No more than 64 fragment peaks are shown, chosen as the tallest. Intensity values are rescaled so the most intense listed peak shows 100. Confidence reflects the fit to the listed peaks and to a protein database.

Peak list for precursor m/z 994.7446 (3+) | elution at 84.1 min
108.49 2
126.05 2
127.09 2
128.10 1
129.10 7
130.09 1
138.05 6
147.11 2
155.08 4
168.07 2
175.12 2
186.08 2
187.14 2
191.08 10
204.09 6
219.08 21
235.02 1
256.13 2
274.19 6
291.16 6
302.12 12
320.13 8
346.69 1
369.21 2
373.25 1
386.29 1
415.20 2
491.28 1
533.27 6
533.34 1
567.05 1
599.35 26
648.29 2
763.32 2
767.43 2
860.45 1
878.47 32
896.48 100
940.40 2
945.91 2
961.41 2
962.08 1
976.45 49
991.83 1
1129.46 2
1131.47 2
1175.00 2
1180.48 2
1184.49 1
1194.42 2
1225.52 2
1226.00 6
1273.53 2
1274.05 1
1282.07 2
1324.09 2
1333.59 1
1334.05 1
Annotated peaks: [(129.10, "y1-H2O"), (130.09, "y1-NH3"), (147.11, "y1"), (155.08, "b2-CH4SO"), (191.08, "a2"), (219.08, "b2"), (256.13, "b3-CH4SO"), (291.16, "y3"), (302.12, "b3-H2O"), (320.13, "b3"), (415.20, "b4-H2O"), (533.27, "y5"), (648.29, "y6"), (763.32, "y7"), (961.41, "precursor-H3PO4+++"), (1131.47, "y21-H3PO4++"), (1175.00, "y22-H3PO4++"), (1180.48, "y21++"), (1194.42, "y11-H3PO4"), (1225.52, "y23-H3PO4++"), (1282.07, "y24-H3PO4++")]
Peptide: M[Oxidation]ATLTSGGEKPNKDLESC[Carbamidomethyl]S[Phospho]DDDNQGSK selected as M+2
Chance of being right: 0.45
Runners-up: M[Oxidation]ATLTSGGEKPNKDLES[Phospho]C[Carbamidomethyl]SDDDNQGSK selected as M+2 (0.45)
Neutral mass: 2981.212 Da (M+2 peak)

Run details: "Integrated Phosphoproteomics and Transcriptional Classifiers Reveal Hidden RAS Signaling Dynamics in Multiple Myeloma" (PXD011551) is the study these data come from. Organism of origin: Homo sapiens. Recorded for this sample: health: multiple myeloma; strain: AMO-1; extract: phosphopeptide enrichment (Fe3+-IMAC). The enzyme used for digestion was trypsin. Note that the data were acquired on Q Exactive Plus with HCD fragmentation.